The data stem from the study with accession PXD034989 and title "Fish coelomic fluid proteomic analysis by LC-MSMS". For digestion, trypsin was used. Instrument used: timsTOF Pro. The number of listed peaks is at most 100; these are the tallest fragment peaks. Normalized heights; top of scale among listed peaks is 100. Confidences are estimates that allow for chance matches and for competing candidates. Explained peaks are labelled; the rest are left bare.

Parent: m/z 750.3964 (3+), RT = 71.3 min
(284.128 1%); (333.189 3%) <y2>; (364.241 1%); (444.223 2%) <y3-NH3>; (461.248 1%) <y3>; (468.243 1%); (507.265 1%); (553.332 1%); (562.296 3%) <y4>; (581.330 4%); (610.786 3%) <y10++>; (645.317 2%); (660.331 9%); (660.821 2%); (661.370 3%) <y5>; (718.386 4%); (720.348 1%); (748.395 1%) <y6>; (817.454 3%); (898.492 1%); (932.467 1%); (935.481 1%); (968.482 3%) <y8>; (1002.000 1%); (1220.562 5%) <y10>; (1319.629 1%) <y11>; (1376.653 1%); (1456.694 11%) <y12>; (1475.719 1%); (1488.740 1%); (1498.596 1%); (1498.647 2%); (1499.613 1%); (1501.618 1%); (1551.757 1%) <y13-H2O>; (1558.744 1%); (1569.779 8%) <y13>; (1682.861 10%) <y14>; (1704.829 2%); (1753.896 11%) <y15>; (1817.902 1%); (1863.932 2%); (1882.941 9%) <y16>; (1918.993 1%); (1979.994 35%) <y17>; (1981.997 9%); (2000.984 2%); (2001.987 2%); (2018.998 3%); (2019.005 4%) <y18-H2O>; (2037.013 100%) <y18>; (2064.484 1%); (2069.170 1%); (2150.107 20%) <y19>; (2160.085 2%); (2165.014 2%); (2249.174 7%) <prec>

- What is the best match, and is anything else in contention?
  VLGPEALLHVHDGYSVTQWK, near certain, 99%

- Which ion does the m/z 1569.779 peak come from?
  m/z 1569.779 is due to y13, that is, the last 13 residues (LHVHDGYSVTQWK), charge 1+.

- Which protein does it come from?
  Mucin-19-like (LOC106588549, A0ABM3E283, Salmo salar), residues 81 to 100.